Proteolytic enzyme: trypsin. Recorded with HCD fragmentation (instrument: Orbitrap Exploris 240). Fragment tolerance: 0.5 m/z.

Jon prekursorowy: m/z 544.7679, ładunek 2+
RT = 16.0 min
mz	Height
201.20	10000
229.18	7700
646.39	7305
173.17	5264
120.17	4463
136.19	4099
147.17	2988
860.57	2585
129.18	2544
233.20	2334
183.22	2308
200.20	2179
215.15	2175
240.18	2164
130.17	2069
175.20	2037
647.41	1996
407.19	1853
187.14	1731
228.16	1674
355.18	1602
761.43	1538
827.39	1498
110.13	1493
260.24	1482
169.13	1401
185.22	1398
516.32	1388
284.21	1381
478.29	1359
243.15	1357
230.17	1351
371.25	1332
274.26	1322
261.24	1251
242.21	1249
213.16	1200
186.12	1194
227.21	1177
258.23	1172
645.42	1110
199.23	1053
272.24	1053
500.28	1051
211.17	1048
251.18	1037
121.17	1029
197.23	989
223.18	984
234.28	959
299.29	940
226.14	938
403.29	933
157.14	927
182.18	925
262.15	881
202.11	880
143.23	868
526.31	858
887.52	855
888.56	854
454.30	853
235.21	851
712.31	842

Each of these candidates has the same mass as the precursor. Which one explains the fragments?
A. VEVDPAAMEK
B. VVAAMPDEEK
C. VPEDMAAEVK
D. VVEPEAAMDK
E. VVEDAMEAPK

The peptide is VEVDPAAMEK (A). b and y ions with a match: 7 for A, 2 for B, 2 for C, 5 for D and 5 for E.

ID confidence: 0.99
Peaks accounted for:
129.18	y1-H2O
147.17	y1
201.20	a2
211.17	b2-H2O
229.18	b2
258.23	y2-H2O
407.19	y3
478.29	y4
646.39	y6
647.41	y6 isotope
761.43	y7
860.57	y8